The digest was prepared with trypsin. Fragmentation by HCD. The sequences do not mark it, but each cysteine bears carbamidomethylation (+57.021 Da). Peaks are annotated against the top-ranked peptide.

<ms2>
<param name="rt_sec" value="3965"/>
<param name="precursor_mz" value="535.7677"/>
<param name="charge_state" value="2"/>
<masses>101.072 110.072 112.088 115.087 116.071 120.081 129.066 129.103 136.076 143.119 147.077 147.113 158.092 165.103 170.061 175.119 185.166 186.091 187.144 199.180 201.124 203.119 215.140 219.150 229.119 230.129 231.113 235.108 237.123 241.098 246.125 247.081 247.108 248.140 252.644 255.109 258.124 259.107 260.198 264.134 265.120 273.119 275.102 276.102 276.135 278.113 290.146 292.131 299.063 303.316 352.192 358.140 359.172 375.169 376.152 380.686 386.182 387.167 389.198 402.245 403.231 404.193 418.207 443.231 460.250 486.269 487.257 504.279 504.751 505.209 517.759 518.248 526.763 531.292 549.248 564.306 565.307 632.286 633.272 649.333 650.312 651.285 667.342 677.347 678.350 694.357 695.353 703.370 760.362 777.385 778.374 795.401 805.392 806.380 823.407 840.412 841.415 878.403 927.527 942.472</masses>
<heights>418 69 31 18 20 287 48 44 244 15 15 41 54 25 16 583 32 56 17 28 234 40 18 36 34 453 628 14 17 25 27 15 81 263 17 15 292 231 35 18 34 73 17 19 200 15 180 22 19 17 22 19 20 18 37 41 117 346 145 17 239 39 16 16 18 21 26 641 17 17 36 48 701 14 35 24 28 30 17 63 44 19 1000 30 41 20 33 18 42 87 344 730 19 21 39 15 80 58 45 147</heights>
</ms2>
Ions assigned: a1 101.072 | imm R-NH3 112.088 | imm F 120.081 | imm Y 136.076 | y1-NH3 158.092 | y1 175.119 | int TL-CO 187.144 | int LD-CO 201.124 | int TL 215.140 | int LD 229.119 | int YT-CO 237.123 | int YT-H2O 247.108 | a2 248.140 | y4^2 252.644 | b2-H2O 258.124 | b2-NH3 259.107 | int QY-CO 264.134 | int YT 265.120 | y2-NH3 273.119 | b2 276.135 | y2 290.146 | int QY 292.131 | b3-H2O 386.182 | b3-NH3 387.167 | y6-H2O^2 389.198 | y3 403.231 | b3 404.193 | y4-H2O 486.269 | y4-NH3 487.257 | y4 504.279 | p-H2O^2 526.763 | b4-H2O 549.248 | y5-H2O 649.333 | y5-NH3 650.312 | b5-NH3 651.285 | y5 667.342 | y6-H2O 777.385 | y6-NH3 778.374 | y6 795.401 | b7-H2O 878.403 | y7 942.472
Candidate: QFQYTLDR, probability 99%
Matched intensity: 75%
Bonds covered: 7 of 7
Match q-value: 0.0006
Residues whose order the peaks leave open: none